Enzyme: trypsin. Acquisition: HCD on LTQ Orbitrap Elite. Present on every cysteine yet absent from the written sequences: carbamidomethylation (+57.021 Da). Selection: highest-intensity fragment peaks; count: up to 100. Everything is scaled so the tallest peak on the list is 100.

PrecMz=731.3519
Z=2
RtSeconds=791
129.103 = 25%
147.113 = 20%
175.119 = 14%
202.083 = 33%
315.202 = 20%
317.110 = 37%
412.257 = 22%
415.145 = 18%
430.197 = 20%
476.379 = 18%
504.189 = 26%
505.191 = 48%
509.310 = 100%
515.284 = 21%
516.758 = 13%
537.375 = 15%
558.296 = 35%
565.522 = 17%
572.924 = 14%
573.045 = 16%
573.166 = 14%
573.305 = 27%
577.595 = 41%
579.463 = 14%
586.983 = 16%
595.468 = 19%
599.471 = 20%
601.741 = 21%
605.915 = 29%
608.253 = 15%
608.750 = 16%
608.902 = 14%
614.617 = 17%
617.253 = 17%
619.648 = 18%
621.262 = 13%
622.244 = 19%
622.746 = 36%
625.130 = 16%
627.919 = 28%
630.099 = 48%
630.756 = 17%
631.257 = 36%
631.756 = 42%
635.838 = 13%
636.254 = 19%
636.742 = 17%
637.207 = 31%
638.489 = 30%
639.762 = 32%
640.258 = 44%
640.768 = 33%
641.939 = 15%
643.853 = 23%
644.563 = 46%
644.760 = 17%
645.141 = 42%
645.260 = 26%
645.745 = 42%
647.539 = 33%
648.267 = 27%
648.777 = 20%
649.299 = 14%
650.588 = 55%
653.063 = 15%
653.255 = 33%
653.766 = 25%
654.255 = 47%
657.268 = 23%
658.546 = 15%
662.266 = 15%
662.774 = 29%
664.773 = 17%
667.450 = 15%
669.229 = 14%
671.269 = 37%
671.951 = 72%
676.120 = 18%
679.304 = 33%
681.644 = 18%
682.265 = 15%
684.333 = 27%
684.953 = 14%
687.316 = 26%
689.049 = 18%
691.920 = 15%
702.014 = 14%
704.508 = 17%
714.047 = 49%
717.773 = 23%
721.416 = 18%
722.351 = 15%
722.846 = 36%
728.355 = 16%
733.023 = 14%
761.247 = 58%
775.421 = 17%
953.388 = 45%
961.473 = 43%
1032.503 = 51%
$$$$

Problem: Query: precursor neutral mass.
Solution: Neutral mass: 1460.689 Da; formula: (m/z − 1.00728) × 2.

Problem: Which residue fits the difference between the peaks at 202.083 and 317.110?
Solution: Subtraction gives 115.027, which matches the residue mass of aspartate (D) (115.027).

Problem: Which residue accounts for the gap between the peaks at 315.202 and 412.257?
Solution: The gap is 97.055, which matches proline (P), residue mass 97.053.

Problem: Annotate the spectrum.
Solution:
| m/z | ion |
|---|---|
| 509.310 | y5 |
| 1032.503 | y10 |
| 953.388 | b9 |
| 961.473 | y9 |
| 317.110 | b3 |
| 722.846 | precursor-NH3++ |
| 202.083 | b2 |
| 573.305 | y11++ |
| 129.103 | y1-H2O |
| 412.257 | y4 |
| 147.113 | y1 |
| 430.197 | b4 |
| 315.202 | y3 |
| 775.421 | y7 |
| 722.351 | precursor-H2O++ |
| 649.299 | b13-H2O++ |
| 516.758 | y10++ |

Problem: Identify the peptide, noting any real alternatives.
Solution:
#1 NSDLAGEHEPPPAK | confident, 99%

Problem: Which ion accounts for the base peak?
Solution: Peak m/z 509.310 -> y5: the last 5 residues (PPPAK), charge 1+.

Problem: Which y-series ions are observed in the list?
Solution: y1, y3, y4, y5, y7, y9, y10 and y11.

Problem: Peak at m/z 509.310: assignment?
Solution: Ion: y5. m/z: 509.310. Corresponds to the last 5 residues (PPPAK), charge 1+.

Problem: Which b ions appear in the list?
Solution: b2, b3, b4 and b9.